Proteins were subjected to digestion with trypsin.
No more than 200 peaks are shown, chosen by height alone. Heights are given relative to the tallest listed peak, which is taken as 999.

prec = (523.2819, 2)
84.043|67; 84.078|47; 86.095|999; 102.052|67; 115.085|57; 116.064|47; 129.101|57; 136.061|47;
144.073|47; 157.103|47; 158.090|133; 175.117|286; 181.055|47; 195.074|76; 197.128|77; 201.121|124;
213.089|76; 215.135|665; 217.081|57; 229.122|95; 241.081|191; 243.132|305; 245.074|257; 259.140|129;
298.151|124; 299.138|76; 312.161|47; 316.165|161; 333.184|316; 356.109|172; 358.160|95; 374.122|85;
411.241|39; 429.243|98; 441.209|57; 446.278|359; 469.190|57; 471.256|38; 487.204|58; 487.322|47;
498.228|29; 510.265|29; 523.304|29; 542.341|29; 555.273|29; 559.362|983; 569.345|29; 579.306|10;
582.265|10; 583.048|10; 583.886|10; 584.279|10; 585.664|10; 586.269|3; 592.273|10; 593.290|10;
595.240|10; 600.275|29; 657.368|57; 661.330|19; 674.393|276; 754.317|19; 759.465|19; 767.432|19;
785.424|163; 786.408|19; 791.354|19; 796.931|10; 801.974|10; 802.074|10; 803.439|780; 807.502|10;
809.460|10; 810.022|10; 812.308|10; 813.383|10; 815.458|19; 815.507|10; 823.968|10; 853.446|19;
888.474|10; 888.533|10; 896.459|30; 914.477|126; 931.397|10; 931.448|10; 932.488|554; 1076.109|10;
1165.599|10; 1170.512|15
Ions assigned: 175.117 is y1 +R | 333.184 is y3 +GT | 446.278 is y4 +L | 559.362 is y5 +L | 674.393 is y6 +D | 803.439 is y7 +E | 932.488 is y8 +E | 243.132 is b2 +IE | 487.204 is b4 +ED | 600.275 is b5 +L | 158.090 is y1-17 | 259.140 is y2-17 | 316.165 is y3-17 | 429.243 is y4-17 | 542.341 is y5-17 | 657.368 is y6-17 | 785.424 is y7-18 | 786.408 is y7-17 | 914.477 is y8-18 | 469.190 is b4-18 | 582.265 is b5-18 | 853.446 is b8-18 | 215.135 is a2 | 201.121 is int(DL-28) | 217.081 is int(ED-28) | 229.122 is int(DL) | 245.074 is int(ED) | 356.109 is int(EED-18) | 358.160 is int(EDL) | 374.122 is int(EED) | 84.043 is E-18 immonium | 86.095 is L/I immonium
Possible identities:
  IEEDLLGTR	high
Molecular formula: C44H76N12O17; Calculated mass: 1044.5451 Da; Precursor error: +3.9 ppm; Share of listed intensity explained: 80%; Backbone bonds with an ion: 7 of 8; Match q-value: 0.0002; Observed mass: 1044.549 Da; Residues whose order the peaks leave open: G7-T8